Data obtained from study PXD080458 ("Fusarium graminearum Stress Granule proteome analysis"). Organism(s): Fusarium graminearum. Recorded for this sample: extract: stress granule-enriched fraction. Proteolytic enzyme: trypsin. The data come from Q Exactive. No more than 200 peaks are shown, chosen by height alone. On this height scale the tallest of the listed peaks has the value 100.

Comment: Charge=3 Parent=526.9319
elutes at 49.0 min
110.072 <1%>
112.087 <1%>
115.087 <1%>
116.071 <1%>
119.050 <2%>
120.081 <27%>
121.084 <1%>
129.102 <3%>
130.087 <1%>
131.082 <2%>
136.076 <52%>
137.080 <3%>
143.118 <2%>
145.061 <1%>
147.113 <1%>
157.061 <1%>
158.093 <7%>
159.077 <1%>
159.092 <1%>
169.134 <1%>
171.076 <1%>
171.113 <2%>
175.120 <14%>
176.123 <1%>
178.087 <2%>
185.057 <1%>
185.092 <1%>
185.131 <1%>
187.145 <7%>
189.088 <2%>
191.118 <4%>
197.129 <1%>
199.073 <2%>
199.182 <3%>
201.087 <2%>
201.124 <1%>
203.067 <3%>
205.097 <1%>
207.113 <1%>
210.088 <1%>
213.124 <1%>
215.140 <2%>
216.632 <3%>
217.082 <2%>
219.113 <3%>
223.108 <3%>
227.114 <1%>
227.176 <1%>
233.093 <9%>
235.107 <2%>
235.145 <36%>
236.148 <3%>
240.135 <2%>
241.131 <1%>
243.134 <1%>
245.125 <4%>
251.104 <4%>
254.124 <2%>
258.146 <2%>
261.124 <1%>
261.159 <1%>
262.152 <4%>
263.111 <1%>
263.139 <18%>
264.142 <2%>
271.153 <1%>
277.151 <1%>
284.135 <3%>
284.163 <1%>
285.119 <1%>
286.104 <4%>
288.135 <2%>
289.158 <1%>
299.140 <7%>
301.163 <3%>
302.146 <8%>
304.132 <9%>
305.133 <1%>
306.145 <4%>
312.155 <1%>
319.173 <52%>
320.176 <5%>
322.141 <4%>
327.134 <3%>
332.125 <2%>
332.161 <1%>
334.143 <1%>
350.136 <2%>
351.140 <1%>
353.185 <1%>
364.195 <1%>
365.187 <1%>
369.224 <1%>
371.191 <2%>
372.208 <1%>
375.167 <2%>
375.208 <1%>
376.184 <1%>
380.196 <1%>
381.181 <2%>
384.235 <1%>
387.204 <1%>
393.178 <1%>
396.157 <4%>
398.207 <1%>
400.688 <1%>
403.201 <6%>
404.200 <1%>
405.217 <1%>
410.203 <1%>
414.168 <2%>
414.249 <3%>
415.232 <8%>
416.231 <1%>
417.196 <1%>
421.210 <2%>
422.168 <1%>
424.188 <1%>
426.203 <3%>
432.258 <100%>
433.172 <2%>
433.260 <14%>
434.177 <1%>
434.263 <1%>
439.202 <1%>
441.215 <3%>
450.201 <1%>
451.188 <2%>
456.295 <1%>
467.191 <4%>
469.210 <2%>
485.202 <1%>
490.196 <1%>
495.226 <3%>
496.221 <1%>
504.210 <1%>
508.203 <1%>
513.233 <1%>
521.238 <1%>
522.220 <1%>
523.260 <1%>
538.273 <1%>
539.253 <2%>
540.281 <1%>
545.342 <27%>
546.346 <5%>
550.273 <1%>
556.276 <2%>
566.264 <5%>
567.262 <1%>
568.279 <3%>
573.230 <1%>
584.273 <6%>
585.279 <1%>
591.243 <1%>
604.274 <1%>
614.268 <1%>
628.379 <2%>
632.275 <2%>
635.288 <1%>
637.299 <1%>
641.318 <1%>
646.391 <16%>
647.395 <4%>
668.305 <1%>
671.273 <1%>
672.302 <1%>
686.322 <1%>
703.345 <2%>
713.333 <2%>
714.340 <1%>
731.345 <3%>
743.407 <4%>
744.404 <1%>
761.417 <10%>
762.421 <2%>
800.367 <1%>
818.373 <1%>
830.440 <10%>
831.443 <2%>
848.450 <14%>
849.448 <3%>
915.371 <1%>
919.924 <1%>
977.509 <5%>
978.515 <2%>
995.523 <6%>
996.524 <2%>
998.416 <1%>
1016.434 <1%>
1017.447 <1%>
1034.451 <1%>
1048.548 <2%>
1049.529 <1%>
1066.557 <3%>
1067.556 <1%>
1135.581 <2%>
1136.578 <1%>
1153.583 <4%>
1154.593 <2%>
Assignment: VYYSAFSDTIIGSR
Match confidence: almost certain
PTMs: none
Elemental formula: C72H107N17O23
Precursor error: +0.8 ppm
Explained intensity: 84%
Backbone bonds with an ion: 12 of 13
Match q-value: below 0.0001
Measured neutral mass: 1577.774 Da
Annotation:
175.120  y1
262.152  y2
319.173  y3
432.258  y4
216.632  y4^2+
545.342  y5
646.391  y6
761.417  y7
848.450  y8
995.523  y9
1066.557  y10
1153.583  y11
263.139  b2
426.203  b3
513.233  b4
584.273  b5
731.345  b6
818.373  b7
1034.451  b9
158.093  y1-17
301.163  y3-18
302.146  y3-17
414.249  y4-18
415.232  y4-17
628.379  y6-18
743.407  y7-18
372.208  y7-18^2+
830.440  y8-18
977.509  y9-18
1048.548  y10-18
1049.529  y10-17
1135.581  y11-18
495.226  b4-18
566.264  b5-18
713.333  b6-18
800.367  b7-18
1016.434  b9-18
235.145  a2
398.207  a3
556.276  a5
703.345  a6
131.082  int. SA-28
143.118  int. IG-28
145.061  int. GS
159.077  int. SA
171.113  int. IG
185.057  int. SD-18
187.145  int. TI-28
189.088  int. DT-28
191.118  int. AF-28
197.129  int. TI-18
199.073  int. DT-18
199.182  int. II-28
203.067  int. SD
207.113  int. FS-28
215.140  int. TI
217.082  int. DT
219.113  int. AF
223.108  int. YS-28
227.176  int. II
233.093  int. YS-18
235.107  int. FS
240.135  int. IGS-18
251.104  int. YS
258.146  int. IGS
288.135  int. SAF-18
299.140  int. YY-28
304.132  int. YSA-18
306.145  int. SAF
322.141  int. YSA
327.134  int. YY
332.125  int. FSD-18
350.136  int. FSD
393.178  int. SAFS
396.157  int. YYS-18
414.168  int. YYS
417.196  int. SDTI
469.210  int. YSAF
485.202  int. YYSA
112.087  R-17 immonium
120.081  F immonium
136.076  Y immonium
121.084  F immonium M+1
137.080  Y immonium M+1
176.123  y1 M+1
236.148  a2 M+1
264.142  b2 M+1
305.133  int. YSA-18 M+1
320.176  y3 M+1
351.140  int. FSD M+1
433.260  y4 M+1
434.263  y4 M+2
546.346  y5 M+1
585.279  b5 M+1
647.395  y6 M+1
714.340  b6-18 M+1
744.404  y7-18 M+1
762.421  y7 M+1
831.443  y8-18 M+1
849.448  y8 M+1
978.515  y9-18 M+1
996.524  y9 M+1
1067.556  y10 M+1
1136.578  y11-18 M+1
1154.593  y11 M+1